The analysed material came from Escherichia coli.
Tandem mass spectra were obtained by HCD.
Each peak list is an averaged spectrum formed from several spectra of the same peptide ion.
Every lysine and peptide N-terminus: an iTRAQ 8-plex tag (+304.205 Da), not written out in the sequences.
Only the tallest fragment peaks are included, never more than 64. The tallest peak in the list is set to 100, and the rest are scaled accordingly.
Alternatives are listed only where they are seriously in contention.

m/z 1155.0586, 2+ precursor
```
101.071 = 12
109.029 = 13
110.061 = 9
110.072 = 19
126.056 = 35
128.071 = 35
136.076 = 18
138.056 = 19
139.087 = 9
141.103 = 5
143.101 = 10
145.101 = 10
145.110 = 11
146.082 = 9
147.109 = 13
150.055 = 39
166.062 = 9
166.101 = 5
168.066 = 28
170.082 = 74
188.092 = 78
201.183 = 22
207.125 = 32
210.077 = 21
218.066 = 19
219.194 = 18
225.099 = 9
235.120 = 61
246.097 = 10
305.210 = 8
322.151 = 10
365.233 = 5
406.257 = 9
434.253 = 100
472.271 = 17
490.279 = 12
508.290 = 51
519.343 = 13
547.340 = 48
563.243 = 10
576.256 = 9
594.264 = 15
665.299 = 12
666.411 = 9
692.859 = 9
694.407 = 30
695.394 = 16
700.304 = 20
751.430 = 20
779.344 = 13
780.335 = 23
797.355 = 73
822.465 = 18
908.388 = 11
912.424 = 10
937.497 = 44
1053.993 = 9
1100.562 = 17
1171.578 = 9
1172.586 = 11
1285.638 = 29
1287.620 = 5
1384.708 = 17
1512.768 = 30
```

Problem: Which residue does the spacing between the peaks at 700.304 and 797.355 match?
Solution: Gap: 97.051 | Match: proline (P) | Residue mass: 97.053

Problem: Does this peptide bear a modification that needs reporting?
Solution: Modifications to report: none.

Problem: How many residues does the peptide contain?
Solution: 19 residues.

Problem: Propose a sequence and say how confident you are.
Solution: ELFGADYANVQPHSGSQAN
Chance of being right: 0.99
Also possible: nothing close

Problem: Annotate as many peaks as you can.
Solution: 101.071 [immonium Q] | 110.072 [immonium H] | 136.076 [immonium Y] | 207.125 [int. PH-CO] | 225.099 [int. HS] | 235.120 [int. PH] | 305.210 [tag ion] | 322.151 [int. PHS] | 406.257 [a1] | 434.253 [b1] | 519.343 [a2] | 547.340 [b2] | 563.243 [y6] | 594.264 [int. PHSGSQ] | 666.411 [a3] | 694.407 [b3] | 700.304 [y7] | 751.430 [b4] | 779.344 [y8-H2O] | 780.335 [y8-NH3] | 797.355 [y8] | 822.465 [b5] | 908.388 [y9-NH3] | 937.497 [b6] | 1100.562 [b7] | 1285.638 [b9] | 1384.708 [b10] | 1512.768 [b11]

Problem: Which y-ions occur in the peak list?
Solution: y6, y7 and y8.

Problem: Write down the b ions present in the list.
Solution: b1, b2, b3, b4, b5, b6, b7, b9, b10 and b11.